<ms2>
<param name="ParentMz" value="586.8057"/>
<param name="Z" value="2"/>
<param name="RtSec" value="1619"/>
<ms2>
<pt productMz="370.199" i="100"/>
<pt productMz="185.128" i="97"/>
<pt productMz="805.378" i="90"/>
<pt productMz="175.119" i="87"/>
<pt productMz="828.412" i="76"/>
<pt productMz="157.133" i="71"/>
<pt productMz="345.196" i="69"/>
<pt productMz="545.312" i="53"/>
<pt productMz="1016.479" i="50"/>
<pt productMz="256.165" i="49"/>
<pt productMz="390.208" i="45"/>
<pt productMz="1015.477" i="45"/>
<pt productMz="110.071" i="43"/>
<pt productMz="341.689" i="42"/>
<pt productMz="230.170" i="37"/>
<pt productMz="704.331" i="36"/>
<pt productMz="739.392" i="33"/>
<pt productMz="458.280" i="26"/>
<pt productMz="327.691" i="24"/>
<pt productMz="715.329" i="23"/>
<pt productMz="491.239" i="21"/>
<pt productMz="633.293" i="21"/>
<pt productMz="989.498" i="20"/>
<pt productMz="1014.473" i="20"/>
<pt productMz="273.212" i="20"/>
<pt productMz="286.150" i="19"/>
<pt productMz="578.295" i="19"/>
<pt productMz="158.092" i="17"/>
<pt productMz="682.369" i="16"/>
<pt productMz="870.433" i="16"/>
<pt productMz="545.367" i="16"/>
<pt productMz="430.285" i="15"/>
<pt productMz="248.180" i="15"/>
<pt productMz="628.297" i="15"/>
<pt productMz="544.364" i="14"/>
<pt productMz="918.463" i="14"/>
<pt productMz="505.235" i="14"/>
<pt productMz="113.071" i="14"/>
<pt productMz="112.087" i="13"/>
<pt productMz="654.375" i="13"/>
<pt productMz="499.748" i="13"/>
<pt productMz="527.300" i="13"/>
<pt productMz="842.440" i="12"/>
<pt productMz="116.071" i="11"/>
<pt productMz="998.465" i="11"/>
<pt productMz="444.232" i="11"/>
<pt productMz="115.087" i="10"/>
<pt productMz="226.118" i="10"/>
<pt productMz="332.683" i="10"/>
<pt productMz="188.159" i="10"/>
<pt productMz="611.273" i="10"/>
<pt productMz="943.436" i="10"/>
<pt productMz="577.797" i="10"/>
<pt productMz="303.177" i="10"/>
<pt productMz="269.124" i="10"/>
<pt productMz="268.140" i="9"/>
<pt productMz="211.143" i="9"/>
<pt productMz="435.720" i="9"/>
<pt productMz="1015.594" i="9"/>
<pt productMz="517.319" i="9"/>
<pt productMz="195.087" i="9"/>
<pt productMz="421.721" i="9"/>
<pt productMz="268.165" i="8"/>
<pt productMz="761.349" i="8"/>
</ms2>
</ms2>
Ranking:
1. [TMT6plex]-DLSHGMQR (very high)
Mods: a TMT 6/10/11-plex tag on the N-terminus; Elemental formula: C45[13C]4H82N15[15N]O15S; Precursor error: -0.2 ppm; Share of listed intensity explained: 51%; Bond coverage: 7 of 7; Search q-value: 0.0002
Interpreted peaks: b5(2+) = 370.199 | y1 = 175.119 | y7 = 828.412 | b1 = 345.196 | b3 = 545.312 | imm H = 110.071 | b4(2+) = 341.689 | intact tag = 230.170 | b5 = 739.392 | b2 = 458.280 | y6 = 715.329 | y4 = 491.239 | y2-NH3 = 286.150 | parent-NH3(2+) = 578.295 | y1-NH3 = 158.092 | b4 = 682.369 | b6 = 870.433 | a2 = 430.285 | y5 = 628.297 | imm R-NH3 = 112.087 | a4 = 654.375 | b7(2+) = 499.748 | b3-H2O = 527.300 | a6 = 842.440 | b4-H2O(2+) = 332.683 | y5-NH3 = 611.273 | parent-H2O(2+) = 577.797 | y2 = 303.177 | b6(2+) = 435.720 | a3 = 517.319 | HG internal = 195.087

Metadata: Protein digestion was performed with trypsin.